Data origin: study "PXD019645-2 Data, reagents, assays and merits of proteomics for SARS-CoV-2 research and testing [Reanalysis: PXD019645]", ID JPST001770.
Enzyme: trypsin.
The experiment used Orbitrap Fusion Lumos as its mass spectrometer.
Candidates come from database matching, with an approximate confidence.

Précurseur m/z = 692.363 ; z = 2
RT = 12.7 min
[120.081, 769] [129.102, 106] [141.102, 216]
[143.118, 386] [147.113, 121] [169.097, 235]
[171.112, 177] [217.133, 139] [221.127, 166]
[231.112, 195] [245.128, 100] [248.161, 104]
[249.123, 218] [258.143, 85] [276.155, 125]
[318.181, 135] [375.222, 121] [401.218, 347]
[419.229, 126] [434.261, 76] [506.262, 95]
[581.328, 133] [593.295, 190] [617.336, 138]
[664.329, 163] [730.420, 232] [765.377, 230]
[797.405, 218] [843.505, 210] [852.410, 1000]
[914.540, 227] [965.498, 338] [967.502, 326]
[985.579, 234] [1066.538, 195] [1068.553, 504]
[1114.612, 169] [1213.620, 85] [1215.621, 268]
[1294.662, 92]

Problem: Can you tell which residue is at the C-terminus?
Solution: Lysine (K).

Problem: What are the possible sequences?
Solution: APFTGITDFSVTK
Posterior probability: 0.99

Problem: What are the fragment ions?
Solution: 120.081: immonium F | 129.102: y1-18 | 141.102: a2 | 147.113: y1 | 169.097: b2 | 248.161: y2 | 419.229: int(FTGI) | 434.261: y4 | 581.328: y5 | 797.405: y7 | 967.502: y9 | 1068.553: y10 | 1215.621: y11 | 1294.662: y12-18

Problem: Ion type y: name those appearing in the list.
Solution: y1, y2, y4, y5, y7, y9, y10 and y11.

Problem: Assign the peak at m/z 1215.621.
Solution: Ion: y11. m/z: 1215.621. Corresponds to the last 11 residues (FTGITDFSVTK), charge 1+.

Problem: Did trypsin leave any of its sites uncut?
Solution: No site was missed.

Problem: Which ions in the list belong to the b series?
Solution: b2.